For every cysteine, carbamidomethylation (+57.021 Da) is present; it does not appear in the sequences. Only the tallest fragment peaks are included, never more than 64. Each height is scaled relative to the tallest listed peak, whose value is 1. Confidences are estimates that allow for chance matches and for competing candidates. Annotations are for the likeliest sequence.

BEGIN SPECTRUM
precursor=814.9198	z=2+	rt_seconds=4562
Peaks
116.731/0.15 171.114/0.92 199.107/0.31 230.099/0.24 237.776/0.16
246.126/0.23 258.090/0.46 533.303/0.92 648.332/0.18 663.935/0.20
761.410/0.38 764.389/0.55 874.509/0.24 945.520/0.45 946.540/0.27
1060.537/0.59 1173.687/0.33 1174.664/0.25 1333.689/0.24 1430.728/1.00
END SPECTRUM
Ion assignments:
  533.30 y5
  648.33 y6
  761.41 y7
  874.51 y8
  945.52 y9
  1333.69 y12
  1430.73 y13
  764.39 y14(2+)
  199.11 b2
  171.11 a2
  258.09 internal PC
Likeliest peptide: TPPCIDAIIDSGITR [99%]
Mods: only the fixed ones
Chemical formula: C69H117N19O24S
Error: +0.7 ppm
Measured neutral mass: 1627.825 Da

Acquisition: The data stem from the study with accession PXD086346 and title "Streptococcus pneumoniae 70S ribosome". The sample originates from Streptococcus pneumoniae TIGR4. The study checks for ribosomal protein bL27 and its N-terminal processing in purified 70S ribosomes of Streptococcus pneumoniae. Ribosomes from wild-type TIGR4 are compared with those from a TIGR4 mutant lacking the Prp protease, one run each. The sample: strain: TIGR4; material: purified 70S ribosome; extract: in-gel trypsin digest, three gel slices. Protease: trypsin. The data come from Q Exactive HF.